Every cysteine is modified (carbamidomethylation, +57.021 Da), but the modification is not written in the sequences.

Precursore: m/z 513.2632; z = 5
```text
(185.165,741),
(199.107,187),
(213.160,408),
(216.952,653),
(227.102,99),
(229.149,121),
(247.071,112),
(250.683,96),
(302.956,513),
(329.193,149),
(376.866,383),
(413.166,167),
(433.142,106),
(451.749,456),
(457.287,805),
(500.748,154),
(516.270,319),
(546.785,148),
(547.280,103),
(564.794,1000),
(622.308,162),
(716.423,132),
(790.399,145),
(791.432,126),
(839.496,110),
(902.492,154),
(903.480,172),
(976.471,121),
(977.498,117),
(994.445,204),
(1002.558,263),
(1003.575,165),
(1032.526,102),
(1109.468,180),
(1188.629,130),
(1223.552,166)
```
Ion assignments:
  457.287 y4
  229.149 y4 2+
  716.423 y6
  902.492 y8
  451.749 y8 2+
  516.270 y9 2+
  564.794 y10 2+
  376.866 y10 3+
  622.308 y11 2+
  213.160 b2
  839.496 b7
  1002.558 b8
  1188.629 b9
  185.165 a2
  199.107 int PE-CO
  227.102 int PE
  413.166 int PEGE
Assignment: VLIDIREYWMDPEGEMKPGRK
ID confidence: 99%
Modifications: none | Chemical formula: C114H180N30O33S2 | Precursor mass error: +1.0 ppm | Matched intensity: 61% | Source protein: Activated RNA polymerase II transcriptional coactivator p15 (SUB1, P53999)

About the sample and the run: Taxon: Homo sapiens. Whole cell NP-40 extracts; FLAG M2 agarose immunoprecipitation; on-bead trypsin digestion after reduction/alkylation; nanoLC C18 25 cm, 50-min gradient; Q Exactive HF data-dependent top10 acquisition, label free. Recorded for this sample: strain: HEK293; material: cells; extract: FLAG immunoprecipitation. The sample was digested using trypsin. Which instrument and fragmentation? Q Exactive HF and HCD.